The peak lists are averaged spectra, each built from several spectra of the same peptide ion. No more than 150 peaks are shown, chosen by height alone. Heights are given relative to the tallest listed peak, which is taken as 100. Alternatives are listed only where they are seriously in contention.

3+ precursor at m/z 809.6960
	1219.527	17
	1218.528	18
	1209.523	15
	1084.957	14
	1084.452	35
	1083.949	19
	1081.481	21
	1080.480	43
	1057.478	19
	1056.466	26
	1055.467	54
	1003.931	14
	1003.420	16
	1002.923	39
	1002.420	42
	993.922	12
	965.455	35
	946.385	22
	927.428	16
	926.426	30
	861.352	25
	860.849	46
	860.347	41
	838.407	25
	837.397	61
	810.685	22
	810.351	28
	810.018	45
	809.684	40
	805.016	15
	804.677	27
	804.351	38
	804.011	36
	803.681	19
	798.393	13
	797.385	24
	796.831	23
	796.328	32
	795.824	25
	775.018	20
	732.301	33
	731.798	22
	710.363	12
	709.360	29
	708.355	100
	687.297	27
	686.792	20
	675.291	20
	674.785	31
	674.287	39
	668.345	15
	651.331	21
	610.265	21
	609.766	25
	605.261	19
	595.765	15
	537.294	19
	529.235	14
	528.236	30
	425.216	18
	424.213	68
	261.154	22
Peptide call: WRPDLEEEYEDQEGNIYNK - secure, 99%
Calculated mass: 2426.0662 Da | Intensity explained: 95% | Order taken from the database: W1-L5, N18-K19
Assignments: 261.15: y2, 424.21: y3, 425.22: y3 iso1, 528.24: b8++, 537.29: y4, 605.26: y10++, 609.77: b9++, 610.27: b9++ iso1, 651.33: y5, 668.35: b5, 674.29: b10++, 674.79: b10++ iso1, 675.29: b10++ iso2, 686.79: y11++, 687.30: y11++ iso1, 708.36: y6, 709.36: y6 iso1, 710.36: y6 iso2, 731.80: b11++, 732.30: b11++ iso1, 795.82: b12++, 796.33: b12++ iso1, 796.83: b12++ iso2, 797.39: b6, 798.39: b6 iso1, 803.68: prec-H2O+++, 804.01: prec-NH3+++, 804.35: prec-NH3+++ iso1, 804.68: prec-NH3+++ iso2, 805.02: prec-NH3+++ iso3, 809.68: prec+++, 810.02: prec+++ iso1, 810.35: prec+++ iso2, 810.69: prec+++ iso3, 837.40: y7, 838.41: y7 iso1, 860.35: b13++, 860.85: b13++ iso1, 861.35: b13++ iso2, 926.43: b7, 927.43: b7 iso1, 965.46: y8, 1002.42: b16++, 1002.92: b16++ iso1, 1003.42: b16++ iso2, 1003.93: b16++ iso3, 1055.47: b8, 1056.47: b8 iso1, 1057.48: b8 iso2, 1080.48: y9, 1081.48: y9 iso1, 1083.95: b17++, 1084.45: b17++ iso1, 1084.96: b17++ iso2, 1209.52: y10, 1218.53: b9, 1219.53: b9 iso1

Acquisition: Taxon: Zea mays. The technique used to fragment the peptides was CID.